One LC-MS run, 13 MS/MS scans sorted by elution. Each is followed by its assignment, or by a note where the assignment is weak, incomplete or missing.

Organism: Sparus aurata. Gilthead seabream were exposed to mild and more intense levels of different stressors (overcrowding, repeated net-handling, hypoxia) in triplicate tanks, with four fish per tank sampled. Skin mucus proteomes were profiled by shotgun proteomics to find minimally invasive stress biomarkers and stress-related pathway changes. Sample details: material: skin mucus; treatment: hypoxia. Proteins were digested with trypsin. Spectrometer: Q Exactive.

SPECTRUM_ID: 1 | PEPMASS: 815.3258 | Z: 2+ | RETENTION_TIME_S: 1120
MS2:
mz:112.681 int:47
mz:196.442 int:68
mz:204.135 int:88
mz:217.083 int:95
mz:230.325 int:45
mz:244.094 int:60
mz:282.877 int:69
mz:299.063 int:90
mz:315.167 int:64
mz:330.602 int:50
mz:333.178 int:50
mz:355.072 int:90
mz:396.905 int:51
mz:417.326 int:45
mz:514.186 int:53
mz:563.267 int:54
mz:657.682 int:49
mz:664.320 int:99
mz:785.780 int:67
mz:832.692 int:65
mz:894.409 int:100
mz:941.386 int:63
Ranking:
1) SENEEM[+15.9949]ETTTEEGK (confidence 0.90)
Modifications: oxidation on M6
Monoisotopic mass: 1628.6359 Da
Mass error: +0.7 ppm
Intensity explained: 38%
Species: Sparus aurata
What each peak is: 204.135: y_2, 217.083: b_2, 315.167: y_3-18, 333.178: y_3, 563.267: y_5, 664.320: y_6, 894.409: y_8

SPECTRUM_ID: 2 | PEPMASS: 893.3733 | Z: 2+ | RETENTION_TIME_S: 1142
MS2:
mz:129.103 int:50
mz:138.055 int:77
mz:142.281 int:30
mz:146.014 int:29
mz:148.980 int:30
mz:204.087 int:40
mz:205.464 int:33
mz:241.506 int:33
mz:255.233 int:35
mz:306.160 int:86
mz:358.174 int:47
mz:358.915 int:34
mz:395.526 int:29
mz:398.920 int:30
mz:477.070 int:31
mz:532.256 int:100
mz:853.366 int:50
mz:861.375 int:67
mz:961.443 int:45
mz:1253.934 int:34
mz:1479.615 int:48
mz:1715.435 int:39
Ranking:
1) KNDSDNSGTM[+15.9949]STPEMR (confidence 0.60)
2) something else (confidence 0.40)
What each peak is: 306.160: y_2, 358.174: b_3, 532.256: y_4, 861.375: precursor-64^2, 961.443: y_9-64

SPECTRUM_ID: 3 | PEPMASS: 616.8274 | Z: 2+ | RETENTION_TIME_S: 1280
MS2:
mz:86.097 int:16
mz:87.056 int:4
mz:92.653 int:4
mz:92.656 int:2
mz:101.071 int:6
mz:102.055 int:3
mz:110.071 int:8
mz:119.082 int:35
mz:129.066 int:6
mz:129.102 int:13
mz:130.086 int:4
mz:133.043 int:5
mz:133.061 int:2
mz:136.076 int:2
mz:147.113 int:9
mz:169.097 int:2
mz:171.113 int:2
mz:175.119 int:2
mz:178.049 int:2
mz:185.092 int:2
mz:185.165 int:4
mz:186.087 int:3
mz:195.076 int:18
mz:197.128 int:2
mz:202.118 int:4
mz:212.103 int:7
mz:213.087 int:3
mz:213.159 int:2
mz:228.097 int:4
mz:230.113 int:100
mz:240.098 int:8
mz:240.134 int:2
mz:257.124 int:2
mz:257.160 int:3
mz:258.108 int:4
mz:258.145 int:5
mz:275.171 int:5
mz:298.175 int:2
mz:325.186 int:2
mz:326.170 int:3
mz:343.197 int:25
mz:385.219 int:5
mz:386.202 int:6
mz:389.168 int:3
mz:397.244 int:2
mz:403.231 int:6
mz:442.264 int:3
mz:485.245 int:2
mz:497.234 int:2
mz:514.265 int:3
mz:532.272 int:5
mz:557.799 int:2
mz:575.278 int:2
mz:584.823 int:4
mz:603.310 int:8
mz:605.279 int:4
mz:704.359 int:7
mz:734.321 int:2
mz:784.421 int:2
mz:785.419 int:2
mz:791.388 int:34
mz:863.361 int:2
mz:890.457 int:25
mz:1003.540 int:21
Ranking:
1) TQIGNTQTELK (confidence 0.90)
Modifications: none
Monoisotopic mass: 1231.6408 Da
Mass error: -0.5 ppm
Intensity explained: 53%
Species: Sparus aurata
What each peak is: 86.097: Imm-L/I, 87.056: Imm-N, 101.071: Imm-Q, 102.055: Imm-E, 129.102: y_1-18, 130.086: y_1-17, 147.113: y_1, 171.113: IG internal, 202.118: a_2, 212.103: b_2-18, 213.087: b_2-17, 230.113: b_2, 325.186: b_3-18, 326.170: b_3-17, 343.197: b_3, 386.202: IGNT internal, 497.234: b_5-17, 514.265: b_5, 890.457: y_8, 1003.540: y_9

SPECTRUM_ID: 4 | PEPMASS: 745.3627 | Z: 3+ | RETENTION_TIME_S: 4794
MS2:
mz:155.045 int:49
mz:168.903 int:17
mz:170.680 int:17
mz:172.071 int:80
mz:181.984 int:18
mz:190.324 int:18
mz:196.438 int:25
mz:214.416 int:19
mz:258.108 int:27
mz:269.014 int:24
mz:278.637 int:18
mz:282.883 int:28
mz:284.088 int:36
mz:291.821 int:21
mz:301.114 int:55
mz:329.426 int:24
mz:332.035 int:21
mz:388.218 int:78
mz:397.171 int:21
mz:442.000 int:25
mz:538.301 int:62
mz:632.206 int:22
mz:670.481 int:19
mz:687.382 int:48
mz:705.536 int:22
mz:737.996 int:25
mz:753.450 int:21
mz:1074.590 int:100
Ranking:
1) GNELEQIDC[+57.0215]TPPEHILPGSK (confidence 0.60)
2) something else (confidence 0.40)
What each peak is: 155.045: b_2-17, 172.071: b_2, 258.108: EQ internal, 284.088: b_3-17, 301.114: b_3, 388.218: y_4, 397.171: b_4-17, 687.382: PPEHIL internal, 1074.590: y_10

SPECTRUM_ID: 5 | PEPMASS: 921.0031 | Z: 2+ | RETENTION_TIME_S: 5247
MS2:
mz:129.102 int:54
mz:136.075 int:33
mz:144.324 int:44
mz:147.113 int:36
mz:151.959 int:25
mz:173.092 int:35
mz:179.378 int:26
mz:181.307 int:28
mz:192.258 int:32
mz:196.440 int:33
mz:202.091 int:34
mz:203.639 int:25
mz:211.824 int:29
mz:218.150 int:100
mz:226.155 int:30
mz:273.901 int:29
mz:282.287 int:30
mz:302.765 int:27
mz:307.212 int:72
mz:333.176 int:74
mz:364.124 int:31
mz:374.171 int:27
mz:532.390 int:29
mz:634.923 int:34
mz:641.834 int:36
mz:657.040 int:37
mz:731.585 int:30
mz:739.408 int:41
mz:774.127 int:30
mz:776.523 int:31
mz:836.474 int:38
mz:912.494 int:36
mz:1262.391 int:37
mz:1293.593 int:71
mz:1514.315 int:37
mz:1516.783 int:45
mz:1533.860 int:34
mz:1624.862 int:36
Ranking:
1) KPVSAQQLLDSDIIDAK (confidence 0.90)
Modifications: none
Monoisotopic mass: 1839.9942 Da
Mass error: -1.4 ppm
Intensity explained: 36%
Species: Sparus aurata
What each peak is: 129.102: y_1-18, 147.113: y_1, 218.150: y_2, 226.155: b_2, 307.212: b_3-18, 333.176: y_3, 641.834: b_12^2, 739.408: b_7, 912.494: precursor-17^2, 1516.783: y_14

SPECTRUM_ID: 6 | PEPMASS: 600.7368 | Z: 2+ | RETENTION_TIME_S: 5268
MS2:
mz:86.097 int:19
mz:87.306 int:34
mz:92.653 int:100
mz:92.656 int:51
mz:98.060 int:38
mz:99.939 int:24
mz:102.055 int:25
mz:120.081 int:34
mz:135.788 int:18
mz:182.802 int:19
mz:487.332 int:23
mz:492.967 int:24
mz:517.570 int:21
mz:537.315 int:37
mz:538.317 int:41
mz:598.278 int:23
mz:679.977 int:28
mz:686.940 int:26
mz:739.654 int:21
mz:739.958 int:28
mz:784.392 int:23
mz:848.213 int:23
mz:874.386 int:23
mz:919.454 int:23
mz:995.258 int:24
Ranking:
1) TWTC[+57.0215]ETC[+57.0215]DK (confidence 0.60)
2) something else (confidence 0.40)
What each peak is: 102.055: Imm-E

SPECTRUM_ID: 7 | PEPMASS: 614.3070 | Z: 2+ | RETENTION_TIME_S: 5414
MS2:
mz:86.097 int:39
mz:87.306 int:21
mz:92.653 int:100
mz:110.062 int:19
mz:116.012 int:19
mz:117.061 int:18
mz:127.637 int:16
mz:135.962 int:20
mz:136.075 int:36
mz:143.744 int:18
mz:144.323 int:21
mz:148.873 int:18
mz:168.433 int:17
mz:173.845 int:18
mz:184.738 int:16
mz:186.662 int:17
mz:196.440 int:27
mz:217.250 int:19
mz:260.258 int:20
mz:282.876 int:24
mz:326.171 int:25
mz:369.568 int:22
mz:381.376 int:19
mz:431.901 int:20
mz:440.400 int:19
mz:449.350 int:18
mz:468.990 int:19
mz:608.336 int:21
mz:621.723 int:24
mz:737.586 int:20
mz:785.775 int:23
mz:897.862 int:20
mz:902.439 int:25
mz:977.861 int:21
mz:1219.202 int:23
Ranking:
1) DPLYMGLYQK (confidence 0.60)
2) something else (confidence 0.40)
What each peak is: 86.097: Imm-L/I, 136.075: Imm-Y, 326.171: b_3, 608.336: y_5, 902.439: y_7

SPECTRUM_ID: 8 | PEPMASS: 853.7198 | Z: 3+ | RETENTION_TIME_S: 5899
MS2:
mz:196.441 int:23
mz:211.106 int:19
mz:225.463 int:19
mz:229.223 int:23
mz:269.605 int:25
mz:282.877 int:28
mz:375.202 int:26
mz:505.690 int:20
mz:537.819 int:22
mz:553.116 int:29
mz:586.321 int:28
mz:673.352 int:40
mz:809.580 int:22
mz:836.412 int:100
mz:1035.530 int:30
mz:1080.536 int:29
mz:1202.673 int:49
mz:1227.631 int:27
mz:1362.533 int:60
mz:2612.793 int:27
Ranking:
1) TPNTPSEFEDDEYVVYSPDQVK (confidence 0.60)
2) something else (confidence 0.40)
What each peak is: 586.321: y_5, 673.352: y_6, 836.412: y_7, 1362.533: b_12

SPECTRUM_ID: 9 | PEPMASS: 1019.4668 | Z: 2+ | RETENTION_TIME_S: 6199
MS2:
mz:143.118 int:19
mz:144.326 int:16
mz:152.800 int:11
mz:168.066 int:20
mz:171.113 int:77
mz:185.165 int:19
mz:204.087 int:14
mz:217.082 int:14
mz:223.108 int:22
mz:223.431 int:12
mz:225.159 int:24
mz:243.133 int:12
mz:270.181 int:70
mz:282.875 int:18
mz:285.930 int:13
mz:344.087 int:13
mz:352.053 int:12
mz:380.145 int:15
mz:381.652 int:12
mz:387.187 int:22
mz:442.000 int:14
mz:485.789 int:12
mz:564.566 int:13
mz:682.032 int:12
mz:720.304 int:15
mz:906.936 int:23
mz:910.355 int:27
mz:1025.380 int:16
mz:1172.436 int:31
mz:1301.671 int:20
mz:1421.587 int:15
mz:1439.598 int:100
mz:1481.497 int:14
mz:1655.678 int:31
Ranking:
1) VAVIDTPGLFDTC[+57.0215]EDEEK (confidence 0.90)
Modifications: carbamidomethylation on C13
Monoisotopic mass: 2036.9249 Da
Mass error: -2.8 ppm
Intensity explained: 56%
What each peak is: 143.118: a_2, 171.113: b_2, 217.082: DT internal, 270.181: b_3, 387.187: y_3-18, 720.304: y_12^2, 910.355: y_7, 1025.380: y_8, 1172.436: y_9, 1421.587: y_12-18, 1439.598: y_12, 1655.678: y_14

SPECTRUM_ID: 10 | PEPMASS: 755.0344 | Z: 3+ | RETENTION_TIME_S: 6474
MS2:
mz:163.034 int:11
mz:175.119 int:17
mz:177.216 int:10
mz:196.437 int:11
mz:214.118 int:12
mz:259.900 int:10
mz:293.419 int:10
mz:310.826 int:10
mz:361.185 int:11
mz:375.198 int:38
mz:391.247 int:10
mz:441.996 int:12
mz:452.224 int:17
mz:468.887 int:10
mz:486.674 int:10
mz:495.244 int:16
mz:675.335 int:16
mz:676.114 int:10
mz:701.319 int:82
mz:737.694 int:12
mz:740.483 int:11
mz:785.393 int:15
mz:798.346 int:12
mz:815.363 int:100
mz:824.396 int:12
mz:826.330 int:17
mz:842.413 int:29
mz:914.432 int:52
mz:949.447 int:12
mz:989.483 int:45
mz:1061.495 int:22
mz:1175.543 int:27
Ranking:
1) VAGHSLGYGFVNFVNPNDAER (confidence 0.99)
Modifications: none
Monoisotopic mass: 2262.0818 Da
Mass error: -0.2 ppm
Intensity explained: 74%
Species: Sparus aurata
What each peak is: 175.119: y_1, 214.118: VN internal, 361.185: FVN internal, 375.198: y_3, 452.224: b_5, 495.244: b_10^2, 675.335: b_13^2, 701.319: y_6, 785.393: b_8, 815.363: y_7, 824.396: b_9-18, 842.413: b_9, 914.432: y_8, 989.483: b_10, 1061.495: y_9, 1175.543: y_10

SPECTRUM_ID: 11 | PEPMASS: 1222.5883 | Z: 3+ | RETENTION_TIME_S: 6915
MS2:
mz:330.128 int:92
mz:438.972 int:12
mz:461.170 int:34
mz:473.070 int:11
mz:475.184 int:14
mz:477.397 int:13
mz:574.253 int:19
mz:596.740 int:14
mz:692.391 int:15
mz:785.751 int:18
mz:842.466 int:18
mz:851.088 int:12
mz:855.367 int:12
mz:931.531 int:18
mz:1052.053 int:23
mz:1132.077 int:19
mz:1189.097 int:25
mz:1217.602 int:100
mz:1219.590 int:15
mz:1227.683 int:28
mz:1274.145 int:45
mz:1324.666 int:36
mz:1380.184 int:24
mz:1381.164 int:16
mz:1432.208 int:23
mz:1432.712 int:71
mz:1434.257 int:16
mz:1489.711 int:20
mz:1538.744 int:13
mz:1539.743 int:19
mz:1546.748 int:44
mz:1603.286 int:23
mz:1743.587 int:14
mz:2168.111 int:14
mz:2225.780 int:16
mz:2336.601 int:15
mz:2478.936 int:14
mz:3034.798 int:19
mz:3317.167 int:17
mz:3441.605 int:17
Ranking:
1) DDVMLNDSQTLGNC[+57.0215]GFTNQTARPQAPATVGLAFR (confidence 0.90)
Modifications: carbamidomethylation on C14
Monoisotopic mass: 3664.7362 Da
Mass error: +1.9 ppm
Intensity explained: 68%
Species: Sparus aurata
What each peak is: 330.128: b_3, 461.170: b_4, 574.253: b_5, 692.391: y_13^2, 842.466: y_16^2, 931.531: y_9, 1052.053: y_20^2, 1132.077: y_21^2, 1189.097: y_22^2, 1217.602: y_23^2, 1227.683: y_12, 1274.145: y_24^2, 1324.666: y_25^2, 1380.184: y_26-17^2, 1432.208: y_27^2, 1432.712: y_27^2+i, 1489.711: y_28^2, 1546.748: y_29^2, 1603.286: y_30^2

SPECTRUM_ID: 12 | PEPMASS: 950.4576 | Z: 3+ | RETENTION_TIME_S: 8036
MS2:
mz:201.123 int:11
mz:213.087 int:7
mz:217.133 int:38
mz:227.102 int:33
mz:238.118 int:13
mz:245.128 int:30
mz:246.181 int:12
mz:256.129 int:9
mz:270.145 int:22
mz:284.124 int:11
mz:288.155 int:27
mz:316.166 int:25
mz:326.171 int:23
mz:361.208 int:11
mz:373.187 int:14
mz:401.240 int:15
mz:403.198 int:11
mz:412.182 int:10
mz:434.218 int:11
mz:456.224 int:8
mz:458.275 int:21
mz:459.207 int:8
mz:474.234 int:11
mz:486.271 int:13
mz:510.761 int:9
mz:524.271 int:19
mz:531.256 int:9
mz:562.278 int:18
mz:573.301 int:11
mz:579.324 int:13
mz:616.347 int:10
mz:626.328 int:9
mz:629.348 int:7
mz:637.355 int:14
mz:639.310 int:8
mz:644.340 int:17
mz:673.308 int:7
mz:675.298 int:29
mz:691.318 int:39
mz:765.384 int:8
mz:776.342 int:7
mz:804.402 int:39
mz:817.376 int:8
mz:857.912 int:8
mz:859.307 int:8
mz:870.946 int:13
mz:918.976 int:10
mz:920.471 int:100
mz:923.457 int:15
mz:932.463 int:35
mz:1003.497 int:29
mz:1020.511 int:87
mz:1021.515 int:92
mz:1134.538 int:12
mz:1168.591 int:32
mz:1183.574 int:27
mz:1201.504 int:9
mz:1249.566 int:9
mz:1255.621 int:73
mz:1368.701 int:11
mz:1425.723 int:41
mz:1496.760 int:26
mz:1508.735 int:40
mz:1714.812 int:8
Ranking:
1) TVEELMNPDAQLPEVYPSAADLYQR (confidence 0.90)
Modifications: none
Monoisotopic mass: 2848.3589 Da
Mass error: -2.8 ppm
Intensity explained: 23%
Species: Sparus aurata
What each peak is: 201.123: b_2, 459.207: b_4, 510.761: y_9^2, 579.324: y_4, 765.384: y_6, 817.376: b_7, 923.457: y_8, 1020.511: y_9, 1021.515: y_9+i, 1183.574: y_10, 1508.735: y_13
Likely co-fragmented peptide: SSILLDVKPWDDETDMAQLEQC[+57.0215]VR [z=3] - 288.155: b_3, 401.240: b_4, 434.218: y_3, 562.278: y_4, 629.348: b_6, 691.318: y_5, 804.402: y_6, 932.463: y_7, 1003.497: y_8, 1134.538: y_9, 1249.566: y_10, 1714.812: b_15

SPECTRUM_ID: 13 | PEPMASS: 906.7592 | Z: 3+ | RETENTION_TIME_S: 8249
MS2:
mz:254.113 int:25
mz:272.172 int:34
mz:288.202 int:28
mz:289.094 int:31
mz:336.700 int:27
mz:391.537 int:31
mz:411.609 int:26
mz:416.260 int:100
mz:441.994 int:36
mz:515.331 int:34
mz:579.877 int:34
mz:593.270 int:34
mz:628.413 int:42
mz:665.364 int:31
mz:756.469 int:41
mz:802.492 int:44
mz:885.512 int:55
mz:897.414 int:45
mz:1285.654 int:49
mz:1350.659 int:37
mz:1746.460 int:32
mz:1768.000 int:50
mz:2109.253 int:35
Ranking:
1) YGMQLAGYQNQVGM[+15.9949]M[+15.9949]EEQLVQLR (confidence 0.85)
2) something else (confidence 0.15)
Modifications: oxidation on M14 and oxidation on M15
Monoisotopic mass: 2717.2611 Da
Mass error: -2.0 ppm
Intensity explained: 37%
Species: Sparus aurata
What each peak is: 288.202: y_2, 416.260: y_3, 515.331: y_4, 593.270: b_5, 628.413: y_5, 756.469: y_6, 885.512: y_7